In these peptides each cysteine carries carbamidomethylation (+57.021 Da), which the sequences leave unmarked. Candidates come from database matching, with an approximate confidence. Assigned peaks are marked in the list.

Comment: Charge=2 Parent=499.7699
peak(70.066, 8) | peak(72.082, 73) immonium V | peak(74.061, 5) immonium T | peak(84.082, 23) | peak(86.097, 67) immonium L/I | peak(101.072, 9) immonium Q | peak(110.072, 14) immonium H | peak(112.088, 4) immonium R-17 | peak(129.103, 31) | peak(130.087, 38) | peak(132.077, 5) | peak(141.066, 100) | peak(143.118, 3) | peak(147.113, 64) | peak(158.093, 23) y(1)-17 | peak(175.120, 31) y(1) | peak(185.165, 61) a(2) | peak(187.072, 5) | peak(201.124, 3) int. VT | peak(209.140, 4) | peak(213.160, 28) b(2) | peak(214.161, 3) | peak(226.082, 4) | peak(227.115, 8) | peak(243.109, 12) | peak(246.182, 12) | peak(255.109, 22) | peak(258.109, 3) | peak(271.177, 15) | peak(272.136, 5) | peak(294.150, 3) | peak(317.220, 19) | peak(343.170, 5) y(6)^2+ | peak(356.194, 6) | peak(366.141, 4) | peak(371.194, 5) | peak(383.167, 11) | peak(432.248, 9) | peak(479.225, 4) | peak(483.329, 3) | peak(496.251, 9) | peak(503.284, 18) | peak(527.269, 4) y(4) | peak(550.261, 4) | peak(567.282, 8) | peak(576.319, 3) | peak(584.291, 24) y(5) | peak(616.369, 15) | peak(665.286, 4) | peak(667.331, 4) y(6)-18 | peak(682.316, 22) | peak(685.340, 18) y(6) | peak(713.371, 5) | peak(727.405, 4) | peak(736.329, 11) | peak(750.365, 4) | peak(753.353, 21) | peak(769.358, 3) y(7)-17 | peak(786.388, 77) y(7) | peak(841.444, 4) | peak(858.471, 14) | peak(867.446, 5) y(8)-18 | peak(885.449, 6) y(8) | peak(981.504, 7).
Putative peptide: IVTTGSQHR
Match probability: 90%
Monoisotopic mass: 997.5305 Da; Mass error: -5.2 ppm; Intensity explained: 44%; Backbone bonds with an ion: 6 of 8; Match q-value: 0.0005; Protein: Thioredoxin reductase (trxB1, A0ABY3Z495); Location: 110-118; Order not shown by the fragments: S6-H8

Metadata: Derived from Streptomyces rimosus subsp. rimosus. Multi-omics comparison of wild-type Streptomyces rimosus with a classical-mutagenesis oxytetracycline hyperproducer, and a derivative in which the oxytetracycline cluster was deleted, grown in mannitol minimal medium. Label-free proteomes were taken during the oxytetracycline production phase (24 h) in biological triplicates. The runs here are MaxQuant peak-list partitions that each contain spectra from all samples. The sample: material: cells. Proteolytic enzyme: trypsin. Acquisition was done on Q Exactive HF. The peak lists were processed by MaxQuant, which moves fragments of known charge to their 1+ m/z.